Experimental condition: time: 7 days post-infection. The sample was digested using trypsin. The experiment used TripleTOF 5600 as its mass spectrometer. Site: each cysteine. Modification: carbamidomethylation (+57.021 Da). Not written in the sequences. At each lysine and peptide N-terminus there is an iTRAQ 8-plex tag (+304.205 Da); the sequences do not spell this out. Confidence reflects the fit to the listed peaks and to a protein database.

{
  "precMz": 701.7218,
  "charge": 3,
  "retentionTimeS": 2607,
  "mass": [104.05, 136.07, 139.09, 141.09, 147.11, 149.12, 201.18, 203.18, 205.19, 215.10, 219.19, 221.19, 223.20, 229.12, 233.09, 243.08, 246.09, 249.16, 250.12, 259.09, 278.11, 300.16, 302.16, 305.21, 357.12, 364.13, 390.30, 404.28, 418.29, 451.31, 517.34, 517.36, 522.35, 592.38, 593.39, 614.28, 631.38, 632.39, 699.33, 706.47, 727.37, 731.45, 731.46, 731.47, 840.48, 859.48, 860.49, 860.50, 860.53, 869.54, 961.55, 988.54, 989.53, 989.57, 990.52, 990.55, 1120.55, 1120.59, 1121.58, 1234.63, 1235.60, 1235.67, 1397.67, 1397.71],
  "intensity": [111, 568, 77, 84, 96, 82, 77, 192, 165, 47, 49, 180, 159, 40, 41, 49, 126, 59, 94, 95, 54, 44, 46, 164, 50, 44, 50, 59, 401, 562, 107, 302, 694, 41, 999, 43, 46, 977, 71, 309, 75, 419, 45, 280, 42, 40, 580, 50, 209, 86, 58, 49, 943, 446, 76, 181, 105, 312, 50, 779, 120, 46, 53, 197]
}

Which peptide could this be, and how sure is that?
LVDVEEMNYLAAK
Chance of being right: 99%

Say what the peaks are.
451.31 is y1 +K, 522.35 is y2 +A, 593.39 is y3 +A, 706.47 is y4 +L, 869.54 is y5 +Y, 418.29 is b1 +L, 517.36 is b2 +V, 632.39 is b3 +D, 731.46 is b4 +V, 860.50 is b5 +E, 989.53 is b6 +E, 1120.59 is b7 +M, 1234.63 is b8 +N, 1397.71 is b9 +Y, 727.37 is y10-H2O^2+, 390.30 is a1, 215.10 is internal VD, 246.09 is internal MN, 259.09 is internal EE, 278.11 is internal NY, 104.05 is Imm-M, 136.07 is Imm-Y, 305.21 is intact tag

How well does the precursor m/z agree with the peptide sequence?
Error -5.1 ppm vs. calculated m/z 701.7254.

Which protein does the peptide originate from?
Long-chain-fatty-acid--CoA ligase (ACSL1, A0ABI7X0R7), residues 517 to 529.

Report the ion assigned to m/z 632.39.
Identity of m/z 632.39: b3 - the first 3 residues (LVD), charge 1+.